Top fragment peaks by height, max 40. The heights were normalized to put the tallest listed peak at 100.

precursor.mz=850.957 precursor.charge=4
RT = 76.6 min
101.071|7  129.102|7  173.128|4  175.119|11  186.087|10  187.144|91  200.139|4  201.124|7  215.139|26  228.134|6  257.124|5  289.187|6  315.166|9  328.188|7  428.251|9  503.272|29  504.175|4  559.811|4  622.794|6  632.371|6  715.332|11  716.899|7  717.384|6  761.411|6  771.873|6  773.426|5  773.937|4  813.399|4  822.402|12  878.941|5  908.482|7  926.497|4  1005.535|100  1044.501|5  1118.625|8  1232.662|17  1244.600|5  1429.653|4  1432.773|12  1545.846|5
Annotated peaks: 101.071 [imm. Q], 173.128 [int IS-CO], 175.119 [y1], 186.087 [int GQ], 187.144 [a2], 200.139 [int LN-CO], 201.124 [int IS], 215.139 [b2], 228.134 [int LN], 257.124 [int GQA], 315.166 [int SLN], 328.188 [int VDL], 428.251 [int ALDK], 503.272 [y8 2+], 504.175 [int C(cam)EVD], 559.811 [y9 2+], 632.371 [y5], 716.899 [y12 2+], 761.411 [y6], 773.426 [y13 2+], 813.399 [b15-H2O 2+], 822.402 [b15 2+], 878.941 [b16 2+], 908.482 [y7], 1005.535 [y8], 1118.625 [y9], 1232.662 [y10], 1432.773 [y12], 1545.846 [y13]
Shortlist:
#1 TLGQAEALDKIC(cam)EVDLVISLNIPFETLKDR (very likely, 90%)
Modified residues: carbamidomethylation on C12
Formula: C150H250N38O49S
Monoisotopic mass: 3399.7960 Da
Bonds covered: 12 of 29
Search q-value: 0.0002
Organism: Homo sapiens
Residues the ladder does not order: T1-L2, G3-D15, S19-L20, T26-D29

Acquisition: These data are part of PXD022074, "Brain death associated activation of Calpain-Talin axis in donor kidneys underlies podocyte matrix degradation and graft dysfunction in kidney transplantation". This one is from Homo sapiens. Experimental condition: run type: fraction series; material: kidney cortex biopsy, pooled; fraction: gel slice 19. Digestion of the proteins employed trypsin. Acquisition instrument: Q Exactive HF.